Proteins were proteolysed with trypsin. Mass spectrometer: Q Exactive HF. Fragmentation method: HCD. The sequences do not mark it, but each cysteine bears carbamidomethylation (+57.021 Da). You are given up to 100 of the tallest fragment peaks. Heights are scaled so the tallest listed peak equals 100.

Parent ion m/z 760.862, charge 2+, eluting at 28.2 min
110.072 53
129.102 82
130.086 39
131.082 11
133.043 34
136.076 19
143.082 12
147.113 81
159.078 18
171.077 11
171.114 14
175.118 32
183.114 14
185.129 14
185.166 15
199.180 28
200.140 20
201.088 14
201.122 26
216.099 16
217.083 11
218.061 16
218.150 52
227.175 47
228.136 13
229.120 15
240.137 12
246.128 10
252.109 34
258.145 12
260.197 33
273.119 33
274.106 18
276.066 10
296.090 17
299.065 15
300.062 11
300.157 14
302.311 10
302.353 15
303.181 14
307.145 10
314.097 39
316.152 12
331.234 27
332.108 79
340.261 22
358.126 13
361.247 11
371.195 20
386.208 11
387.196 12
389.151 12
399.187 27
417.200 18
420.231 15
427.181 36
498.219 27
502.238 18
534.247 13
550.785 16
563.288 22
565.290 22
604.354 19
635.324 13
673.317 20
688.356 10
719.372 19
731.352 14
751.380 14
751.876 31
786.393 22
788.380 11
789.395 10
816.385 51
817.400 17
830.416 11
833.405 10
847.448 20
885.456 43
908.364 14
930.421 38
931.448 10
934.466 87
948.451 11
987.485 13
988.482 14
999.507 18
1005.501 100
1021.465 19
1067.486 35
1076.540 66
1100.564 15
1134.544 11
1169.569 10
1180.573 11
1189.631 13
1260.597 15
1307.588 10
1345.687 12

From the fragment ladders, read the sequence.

The neutral mass is 1519.709 Da for the 2+ precursor at m/z 760.862.

The y-ion series, read from the C-terminus, with a start of 19.018 (water plus a proton):
y1 147.113: +128.095 = K
y2 218.150: +71.037 = A
y3 331.234: +113.084 = L/I
y5 604.354: +273.120 = a gap consistent with C(+57.02) + L/I, or S + W
y6 719.372: +115.018 = D
y7 847.448: +128.076 = Q
y8 934.466: +87.018 = S
y9 1005.501: +71.035 = A
y10 1076.540: +71.039 = A
y11 1189.631: +113.091 = L/I
What remains between the final y ion and the whole peptide (MH+)? 331.09 = a gap, left open

b ladder (N-terminus first), start = proton (1.007):
b2 217.083: +216.076 = a gap consistent with D + T, or E + S
b3 332.108: +115.025 = D

Putting the steps together: {216.076}DLAASQD{273.120}LAK. This is not a full sequence. Each L may be isoleucine.

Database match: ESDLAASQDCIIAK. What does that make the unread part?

216.076: ES, 216.075 by calculation
273.120: C[Carbamidomethyl]I, 273.115 by calculation
Calculated mass 1519.719 Da; observed 1519.709 Da.

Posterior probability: 0.90
Peak identities: y1+ +K (147.113); y2+ +A (218.150); y3+ +I (331.234); y5+ +CI (604.354); y6+ +D (719.372); y7+ +Q (847.448); y8+ +S (934.466); y9+ +A (1005.501); y10+ +A (1076.540); y11+ +L (1189.631); b2+ +ES (217.083); b3+ +D (332.108); y1-H2O+ (129.102); y1-NH3+ (130.086); y2-H2O+ (200.140); y2-NH3+ (201.122); y7-NH3+ (830.416); y9-H2O+ (987.485); y9-NH3+ (988.482); b3-H2O+ (314.097); b4-H2O+ (427.181); b5-H2O+ (498.219); int(DLA) (300.157); int(SDL) (316.152); int(DLAA) (371.195); int(DCI) (389.151); imm. C(cam) (133.043)